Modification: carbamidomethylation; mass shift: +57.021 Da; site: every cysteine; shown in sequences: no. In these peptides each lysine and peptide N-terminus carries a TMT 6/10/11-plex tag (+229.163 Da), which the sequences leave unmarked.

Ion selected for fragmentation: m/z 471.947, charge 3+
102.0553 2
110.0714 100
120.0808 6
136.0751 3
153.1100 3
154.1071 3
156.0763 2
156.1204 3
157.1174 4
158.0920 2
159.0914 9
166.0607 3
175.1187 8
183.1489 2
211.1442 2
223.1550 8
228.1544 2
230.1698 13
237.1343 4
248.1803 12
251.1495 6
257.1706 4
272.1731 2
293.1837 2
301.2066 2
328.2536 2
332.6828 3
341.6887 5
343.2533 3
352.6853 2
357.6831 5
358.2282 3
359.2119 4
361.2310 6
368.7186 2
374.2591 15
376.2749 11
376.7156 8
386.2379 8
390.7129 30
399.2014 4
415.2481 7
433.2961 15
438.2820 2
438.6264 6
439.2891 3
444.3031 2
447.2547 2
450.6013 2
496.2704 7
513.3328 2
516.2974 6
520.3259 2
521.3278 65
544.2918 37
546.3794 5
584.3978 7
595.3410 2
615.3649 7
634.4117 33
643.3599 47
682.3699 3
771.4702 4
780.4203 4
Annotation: 102.0553: imm E; 110.0714: imm H; 159.0914: imm W; 230.1698: intact tag; 332.6828: b4-H2O++; 341.6887: b4++; 359.2119: b1; 376.2749: y1; 433.2961: y2; 496.2704: b2; 546.3794: y3; 595.3410: b3; 682.3699: b4
Interpretation: EHVSWIGK
Est. probability: 0.99
Modified residues: only the fixed ones; Elemental formula: C60[13C]8H106N14[15N]2O16; Protein match: Disulfide reductase (DQK91_21720, A0A6P1ZBR9); Protein positions: 98-105; Protein's organism: Oceanidesulfovibrio marinus; Neutral mass: 1412.819 Da

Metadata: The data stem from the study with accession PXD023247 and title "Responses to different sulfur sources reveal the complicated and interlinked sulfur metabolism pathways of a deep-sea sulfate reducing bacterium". Organism of origin: Oceanidesulfovibrio marinus. Protein digestion was performed with trypsin. Setup: Q Exactive Plus, HCD.